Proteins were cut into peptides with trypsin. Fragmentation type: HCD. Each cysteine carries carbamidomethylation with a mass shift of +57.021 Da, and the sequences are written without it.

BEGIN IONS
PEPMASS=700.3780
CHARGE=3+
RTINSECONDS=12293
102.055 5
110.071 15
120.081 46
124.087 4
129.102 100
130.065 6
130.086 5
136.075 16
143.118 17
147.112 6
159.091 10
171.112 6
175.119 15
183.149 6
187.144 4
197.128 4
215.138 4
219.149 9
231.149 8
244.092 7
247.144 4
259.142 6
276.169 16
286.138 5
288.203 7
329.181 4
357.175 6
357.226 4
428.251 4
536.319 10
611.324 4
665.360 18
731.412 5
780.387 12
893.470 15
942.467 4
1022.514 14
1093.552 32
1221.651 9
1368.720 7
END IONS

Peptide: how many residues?
The peptide is 18 residues long.

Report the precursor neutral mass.
2098.112 Da = 3 × (m/z − 1.00728).

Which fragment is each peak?
175.119 -> y1, 536.319 -> y4, 665.360 -> y5, 780.387 -> y6, 893.470 -> y7, 1022.514 -> y8, 1093.552 -> y9, 1221.651 -> y10, 611.324 -> y10^2, 1368.720 -> y11, 276.169 -> b2, 731.412 -> b7, 259.142 -> b2-17, 357.226 -> b3-18, 143.118 -> internal-VA-28, 171.112 -> internal-VA, 187.144 -> internal-LT-28, 197.128 -> internal-LT-18, 215.138 -> internal-LT, 219.149 -> internal-FV-28, 244.092 -> internal-ADG, 247.144 -> internal-FV, 286.138 -> internal-VAD, 329.181 -> internal-KAE, 357.175 -> internal-ADGI, 102.055 -> Imm-E, 120.081 -> Imm-F

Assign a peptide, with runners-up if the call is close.
KFVADGIFKAELN(deam)EFLTR
Confidence: 0.99
Other candidates: none

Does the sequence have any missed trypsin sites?
Count: 2. Location: after K1 and K9.

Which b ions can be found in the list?
b2 and b7.